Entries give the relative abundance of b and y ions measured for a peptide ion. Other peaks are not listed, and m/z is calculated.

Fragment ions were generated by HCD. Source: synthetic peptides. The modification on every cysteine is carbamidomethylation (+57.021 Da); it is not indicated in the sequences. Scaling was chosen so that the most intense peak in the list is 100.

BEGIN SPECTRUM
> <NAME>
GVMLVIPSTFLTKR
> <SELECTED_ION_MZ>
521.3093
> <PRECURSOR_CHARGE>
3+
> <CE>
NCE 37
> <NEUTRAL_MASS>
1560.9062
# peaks
  157.0972(21) <b2>
  175.1190(12) <y1>
  259.1765(1) <y4(2+)>
  288.1376(17) <b3>
  303.2139(3) <y2>
  332.7107(1) <y5(2+)>
  383.2345(4) <y6(2+)>
  401.2217(4) <b4>
  404.2616(10) <y3>
  426.7505(5) <y7(2+)>
  475.2769(76) <y8(2+)>
  517.3456(14) <y4>
  531.8190(8) <y9(2+)>
  581.3531(1) <y10(2+)>
  664.4141(15) <y5>
  765.4617(20) <y6>
  797.4590(2) <b8>
  852.4938(31) <y7>
  949.5466(100) <y8>
  1062.6306(9) <y9>
  1161.6990(4) <y10>
  1274.7831(1) <y11>
END SPECTRUM

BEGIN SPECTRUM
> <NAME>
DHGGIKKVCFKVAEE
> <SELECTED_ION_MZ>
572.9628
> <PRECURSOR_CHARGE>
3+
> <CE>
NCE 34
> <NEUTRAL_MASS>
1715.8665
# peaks
  148.0604(42) <y1>
  253.0931(100) <b2>
  277.1030(6) <y2>
  310.1146(11) <b3>
  348.1401(4) <y3>
  367.1360(13) <b4>
  368.7086(10) <b7(2+)>
  418.2429(9) <b8(2+)>
  441.7049(1) <y7(2+)>
  447.2086(2) <y4>
  480.2201(15) <b5>
  491.2391(3) <y8(2+)>
  498.2582(3) <b9(2+)>
  555.2866(9) <y9(2+)>
  571.7924(6) <b10(2+)>
  575.3035(7) <y5>
  608.3151(9) <b6>
  619.3341(6) <y10(2+)>
  635.8399(9) <b11(2+)>
  685.3741(7) <b12(2+)>
  704.3868(5) <y12(2+)>
  720.8926(7) <b13(2+)>
  722.3719(8) <y6>
  732.8976(29) <y13(2+)>
  785.4139(4) <b14(2+)>
  882.4026(10) <y7>
  981.4710(5) <y8>
  1109.5659(3) <y9>
END SPECTRUM

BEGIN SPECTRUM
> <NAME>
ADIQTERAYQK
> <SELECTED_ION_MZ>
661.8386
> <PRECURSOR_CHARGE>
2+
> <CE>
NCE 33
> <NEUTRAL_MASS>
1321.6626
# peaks
  147.1128(37) <y1>
  187.0713(23) <b2>
  275.1714(14) <y2>
  300.1554(19) <b3>
  333.1901(1) <y5(2+)>
  407.7063(5) <b7(2+)>
  428.2140(5) <b4>
  438.2347(10) <y3>
  443.2249(2) <b8(2+)>
  448.2352(3) <y7(2+)>
  509.2718(8) <y4>
  512.2645(24) <y8(2+)>
  524.7565(1) <b9(2+)>
  529.2617(3) <b5>
  568.8066(58) <y9(2+)>
  588.7858(1) <b10(2+)>
  626.3200(15) <y10(2+)>
  658.3043(1) <b6>
  665.3729(19) <y5>
  794.4155(25) <y6>
  814.4053(15) <b7>
  885.4424(21) <b8>
  895.4632(100) <y7>
  1023.5218(62) <y8>
  1048.5059(30) <b9>
  1136.6058(9) <y9>
  1176.5643(18) <b10>
  1251.6328(2) <y10>
END SPECTRUM

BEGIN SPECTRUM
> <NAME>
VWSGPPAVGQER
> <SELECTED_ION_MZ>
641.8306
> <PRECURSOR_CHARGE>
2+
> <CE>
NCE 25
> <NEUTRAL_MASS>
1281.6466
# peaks
  175.1190(2) <y1>
  286.1550(51) <b2>
  304.1616(1) <y2>
  373.1870(10) <b3>
  378.7036(1) <y7(2+)>
  427.2299(39) <y8(2+)>
  430.2085(5) <b4>
  432.2201(1) <y3>
  455.7407(5) <y9(2+)>
  489.2416(13) <y4>
  499.2567(9) <y10(2+)>
  527.2612(1) <b5>
  588.3100(6) <y5>
  592.2964(15) <y11(2+)>
  624.3140(1) <b6>
  659.3471(2) <y6>
  695.3511(2) <b7>
  756.3999(14) <y7>
  794.4196(3) <b8>
  853.4526(29) <y8>
  910.4741(29) <y9>
  979.4996(2) <b10>
  997.5061(100) <y10>
  1108.5422(1) <b11>
  1183.5854(1) <y11>
END SPECTRUM

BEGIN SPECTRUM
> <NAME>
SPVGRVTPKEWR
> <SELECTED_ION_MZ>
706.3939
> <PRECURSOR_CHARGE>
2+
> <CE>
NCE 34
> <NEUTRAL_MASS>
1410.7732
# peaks
  175.1190(100) <y1>
  185.0921(13) <b2>
  284.1605(5) <b3>
  341.1819(5) <b4>
  361.1983(99) <y2>
  497.2831(10) <b5>
  526.2984(6) <b10(2+)>
  662.8779(8) <y11(2+)>
  715.3886(14) <y5>
  816.4363(11) <y6>
  915.5047(13) <y7>
  922.5469(15) <b9>
  1051.5895(55) <b10>
END SPECTRUM

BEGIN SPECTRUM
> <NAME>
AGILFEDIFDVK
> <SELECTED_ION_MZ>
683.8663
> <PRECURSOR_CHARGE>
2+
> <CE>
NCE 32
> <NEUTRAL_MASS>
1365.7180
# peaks
  129.0659(2) <b2>
  147.1128(11) <y1>
  242.1499(100) <b3>
  246.1812(25) <y2>
  355.2340(14) <b4>
  361.2082(22) <y3>
  502.3024(3) <b5>
  506.7529(2) <y8(2+)>
  508.2766(29) <y4>
  563.2950(1) <y9(2+)>
  621.3607(19) <y5>
  631.3450(1) <b6>
  736.3876(24) <y6>
  746.3719(3) <b7>
  859.4560(1) <b8>
  865.4302(52) <y7>
  1006.5244(1) <b9>
  1012.4986(94) <y8>
  1121.5514(1) <b10>
  1125.5826(40) <y9>
  1238.6667(1) <y10>
  1295.6882(1) <y11>
END SPECTRUM

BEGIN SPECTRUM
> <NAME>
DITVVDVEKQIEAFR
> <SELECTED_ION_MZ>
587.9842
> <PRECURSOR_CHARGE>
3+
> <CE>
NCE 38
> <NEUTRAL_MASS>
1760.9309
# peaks
  175.1190(65) <y1>
  229.1183(100) <b2>
  393.2245(41) <y3>
  522.2671(37) <y4>
  560.3115(18) <y9(2+)>
  617.8250(28) <y10(2+)>
  635.3511(49) <y5>
  667.3591(30) <y11(2+)>
  763.4097(86) <y6>
  767.4172(47) <y13(2+)>
  891.5047(37) <y7>
  1020.5472(51) <y8>
  1119.6157(27) <y9>
  1234.6426(65) <y10>
  1333.7111(40) <y11>
END SPECTRUM

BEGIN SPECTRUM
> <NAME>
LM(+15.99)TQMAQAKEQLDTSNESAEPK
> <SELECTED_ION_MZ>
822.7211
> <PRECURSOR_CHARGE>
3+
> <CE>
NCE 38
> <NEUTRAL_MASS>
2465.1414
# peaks
  147.1128(20) <y1>
  187.1077(2) <y3(2+)>
  244.1656(100) <y2>
  261.1267(34) <b2>
  362.1744(10) <b3>
  373.2082(7) <y3>
  444.2453(7) <y4>
  490.2330(5) <b4>
  510.2543(2) <b9(2+)>
  531.2773(15) <y5>
  621.2735(4) <b5>
  660.3199(6) <y6>
  774.3629(7) <y7>
  788.3785(4) <y14(2+)>
  823.8970(2) <y15(2+)>
  861.3948(10) <y8>
  962.4425(18) <y9>
  1077.4695(18) <y10>
  1190.5536(11) <y11>
  1318.6121(5) <y12>
  1447.6547(8) <y13>
  1646.7867(3) <y15>
END SPECTRUM

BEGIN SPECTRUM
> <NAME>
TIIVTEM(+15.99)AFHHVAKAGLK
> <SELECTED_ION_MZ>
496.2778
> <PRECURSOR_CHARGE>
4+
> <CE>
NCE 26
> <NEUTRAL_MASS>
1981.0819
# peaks
  147.1128(4) <y1>
  159.1128(1) <y3(2+)>
  215.1390(32) <b2>
  260.1969(1) <y2>
  317.2183(1) <y3>
  328.2231(5) <b3>
  388.2554(1) <y4>
  412.2610(4) <y8(2+)>
  480.7905(3) <y9(2+)>
  485.5906(1) <y13(3+)>
  519.2732(19) <y14(3+)>
  552.2960(25) <y15(3+)>
  554.3247(3) <y10(2+)>
  587.3875(4) <y6>
  589.8433(5) <y11(2+)>
  589.9907(42) <y16(3+)>
  663.3610(11) <y12(2+)>
  686.4559(1) <y7>
  727.8823(14) <y13(2+)>
  778.4061(100) <y14(2+)>
  823.5148(2) <y8>
  827.9403(16) <y15(2+)>
  960.5737(1) <y9>
END SPECTRUM

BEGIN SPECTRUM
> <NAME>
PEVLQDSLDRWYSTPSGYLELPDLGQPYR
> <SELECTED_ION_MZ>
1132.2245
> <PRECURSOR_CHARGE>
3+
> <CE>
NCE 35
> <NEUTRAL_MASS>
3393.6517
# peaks
  175.1190(9) <y1>
  227.1026(91) <b2>
  326.1711(70) <b3>
  435.2350(21) <y3>
  439.2551(11) <b4>
  473.2431(8) <y8(2+)>
  529.7851(2) <y9(2+)>
  563.2936(3) <y4>
  567.3137(4) <b5>
  577.2960(6) <b10(2+)>
  620.3151(15) <y5>
  670.3357(4) <b11(2+)>
  682.3406(6) <b6>
  732.3801(3) <y12(2+)>
  733.3992(72) <y6>
  751.8674(1) <b12(2+)>
  795.3834(4) <b13(2+)>
  848.4261(9) <y7>
  852.9332(2) <y15(2+)>
  882.4567(1) <b8>
  903.4570(2) <y16(2+)>
  945.4789(100) <y8>
  966.4603(2) <b17(2+)>
  997.4836(3) <b9>
  1058.5629(29) <y9>
  1153.5848(6) <b10>
  1187.6055(26) <y10>
  1199.5950(6) <y20(2+)>
  1257.1084(2) <y21(2+)>
  1300.6896(17) <y11>
  1339.6641(4) <b11>
  1357.1665(4) <y23(2+)>
  1414.6799(4) <y24(2+)>
  1463.7529(4) <y12>
  1478.7092(3) <y25(2+)>
  1502.7274(7) <b12>
  1520.7744(6) <y13>
  1535.2512(3) <y26(2+)>
  1584.7855(2) <y27(2+)>
  1589.7594(3) <b13>
  1607.8064(4) <y14>
  1690.8071(6) <b14>
  1704.8591(11) <y15>
END SPECTRUM

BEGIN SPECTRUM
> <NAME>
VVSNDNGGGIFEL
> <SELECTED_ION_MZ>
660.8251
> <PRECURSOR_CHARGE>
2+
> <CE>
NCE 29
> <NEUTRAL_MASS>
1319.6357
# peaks
  132.1019(100) <y1>
  199.1441(21) <b2>
  261.1445(24) <y2>
  408.2129(28) <y3>
  515.2460(12) <b5>
  629.2889(9) <b6>
  800.3533(49) <b9>
  913.4374(72) <b10>
  1060.5059(13) <b11>
END SPECTRUM

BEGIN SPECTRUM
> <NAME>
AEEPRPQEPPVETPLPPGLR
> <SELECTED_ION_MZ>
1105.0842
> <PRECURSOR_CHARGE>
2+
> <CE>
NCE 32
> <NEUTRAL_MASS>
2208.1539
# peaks
  175.1190(10) <y1>
  539.3300(11) <y5>
  583.2834(9) <b5>
  636.8691(4) <y12(2+)>
  749.4669(4) <y7>
  813.9461(3) <y15(2+)>
  850.5145(18) <y8>
  937.4374(24) <b8>
  940.5231(100) <y17(2+)>
  1005.0444(22) <y18(2+)>
  1230.6113(2) <b11>
  1272.7311(30) <y12>
  1359.6539(12) <b12>
  1460.7015(3) <b13>
  1626.8850(12) <y15>
  1670.8384(7) <b15>
END SPECTRUM

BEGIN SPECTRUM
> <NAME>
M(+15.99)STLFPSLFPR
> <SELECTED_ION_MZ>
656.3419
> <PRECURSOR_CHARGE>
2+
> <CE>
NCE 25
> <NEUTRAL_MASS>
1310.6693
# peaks
  235.0747(29) <b2>
  272.1717(12) <y2>
  336.1224(10) <b3>
  358.7081(3) <y6(2+)>
  419.2401(17) <y3>
  432.2423(2) <y7(2+)>
  449.2065(15) <b4>
  532.3242(3) <y4>
  596.2748(15) <b5>
  619.3562(4) <y5>
  716.4090(100) <y6>
  863.4774(49) <y7>
  893.4437(5) <b8>
  976.5615(25) <y8>
  1040.5121(4) <b9>
  1077.6091(17) <y9>
  1164.6411(5) <y10>
END SPECTRUM

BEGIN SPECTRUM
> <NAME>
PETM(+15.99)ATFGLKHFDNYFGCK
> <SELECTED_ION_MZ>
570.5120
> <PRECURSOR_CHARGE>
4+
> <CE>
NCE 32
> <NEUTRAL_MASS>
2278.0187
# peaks
  147.1128(42) <y1>
  227.1026(30) <b2>
  256.1203(7) <y4(2+)>
  307.1435(30) <y2>
  328.1503(22) <b3>
  337.6520(5) <y5(2+)>
  364.1649(82) <y3>
  475.1857(39) <b4>
  497.9027(18) <b13(3+)>
  511.2333(100) <y4>
  544.9258(11) <y13(3+)>
  546.2228(36) <b5>
  594.2505(30) <y9(2+)>
  647.2705(18) <b6>
  658.2980(14) <y10(2+)>
  658.3015(14) <b17(3+)>
  674.2966(22) <y5>
  714.8401(8) <y11(2+)>
  743.3508(75) <y12(2+)>
  746.3505(9) <b13(2+)>
  788.3396(33) <y6>
  803.3719(18) <b14(2+)>
  816.8850(64) <y13(2+)>
  867.4089(15) <y14(2+)>
  902.9274(14) <y15(2+)>
  1050.4349(22) <y8>
  1187.4939(20) <y9>
END SPECTRUM